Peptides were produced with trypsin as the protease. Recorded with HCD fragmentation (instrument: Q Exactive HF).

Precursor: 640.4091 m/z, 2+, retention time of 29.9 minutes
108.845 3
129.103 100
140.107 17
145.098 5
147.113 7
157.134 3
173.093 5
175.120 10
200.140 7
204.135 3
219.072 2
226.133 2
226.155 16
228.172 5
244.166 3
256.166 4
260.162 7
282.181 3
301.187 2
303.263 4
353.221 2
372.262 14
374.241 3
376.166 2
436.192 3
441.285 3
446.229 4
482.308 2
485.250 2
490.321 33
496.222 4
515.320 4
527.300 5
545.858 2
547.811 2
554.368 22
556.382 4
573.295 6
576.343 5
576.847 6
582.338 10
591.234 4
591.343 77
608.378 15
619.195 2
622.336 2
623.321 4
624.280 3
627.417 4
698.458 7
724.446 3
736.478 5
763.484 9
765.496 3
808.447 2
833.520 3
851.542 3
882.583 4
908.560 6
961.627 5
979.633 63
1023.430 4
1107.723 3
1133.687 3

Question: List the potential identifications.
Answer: TAKPK[Propionyl]AAK[Propionyl]PKK (strong, 90%)

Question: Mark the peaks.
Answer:
y1-H2O 129.103
a2 145.098
y1 147.113
b2 173.093
b3 301.187
int PK[Propionyl]A 353.221
y3 372.262
y8++ 490.321
y9-NH3++ 545.858
y9++ 554.368
y4 556.382
int PK[Propionyl]AAK[Propionyl] 608.378
y5 627.417
y6 698.458
b7 724.446
y7 882.583
b8 908.560
y8 979.633
y9 1107.723

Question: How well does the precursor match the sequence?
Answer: The theoretical value, m/z 640.4085, yields a relative error of +1.0 ppm.

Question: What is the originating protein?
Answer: Histone H1.4 (H1-4, P10412), residues 203 to 213.

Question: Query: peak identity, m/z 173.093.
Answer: The ion b2 accounts for m/z 173.093: the first 2 residues (TA), charge 1+.

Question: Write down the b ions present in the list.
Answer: b2, b3, b7 and b8.